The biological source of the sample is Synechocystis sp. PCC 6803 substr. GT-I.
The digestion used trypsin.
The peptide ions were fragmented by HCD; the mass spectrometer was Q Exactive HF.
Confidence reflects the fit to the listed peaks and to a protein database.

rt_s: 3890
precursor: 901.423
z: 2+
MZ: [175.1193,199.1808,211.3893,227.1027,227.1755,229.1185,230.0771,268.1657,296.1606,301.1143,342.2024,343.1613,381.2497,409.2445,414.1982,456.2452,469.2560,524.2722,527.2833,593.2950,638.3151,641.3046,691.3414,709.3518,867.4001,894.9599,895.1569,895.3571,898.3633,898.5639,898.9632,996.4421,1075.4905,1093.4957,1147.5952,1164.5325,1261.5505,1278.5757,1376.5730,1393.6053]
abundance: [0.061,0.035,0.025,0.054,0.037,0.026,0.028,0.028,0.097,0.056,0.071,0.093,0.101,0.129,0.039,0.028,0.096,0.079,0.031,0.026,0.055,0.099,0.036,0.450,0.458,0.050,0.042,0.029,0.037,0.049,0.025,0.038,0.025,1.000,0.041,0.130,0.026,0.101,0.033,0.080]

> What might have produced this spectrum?
(pyro)-QALLDNAPEPEGDFFR (0.99)

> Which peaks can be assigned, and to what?
- y1, 175.1193
- int. LL-CO, 199.1808
- int. PE, 227.1027
- int. LL, 227.1755
- int. LD, 229.1185
- int. DN, 230.0771
- a3, 268.1657
- b3, 296.1606
- int. DNA, 301.1143
- int. LLD, 342.2024
- int. LDN, 343.1613
- a4, 381.2497
- b4, 409.2445
- int. LDNA, 414.1982
- int. LLDN, 456.2452
- y3, 469.2560
- b5, 524.2722
- b6, 638.3151
- y5, 641.3046
- b7-H2O, 691.3414
- b7, 709.3518
- y7, 867.4001
- y8, 996.4421
- y9-H2O, 1075.4905
- y9, 1093.4957
- y10, 1164.5325
- y11-NH3, 1261.5505
- y11, 1278.5757
- y12-NH3, 1376.5730
- y12, 1393.6053

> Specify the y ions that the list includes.
y1, y3, y5, y7, y8, y9, y10, y11 and y12.

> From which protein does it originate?
Glutamyl-tRNA(Gln) amidotransferase subunit C (gatC, Q55450), residues 79 to 94.

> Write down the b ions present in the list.
b3, b4, b5, b6 and b7.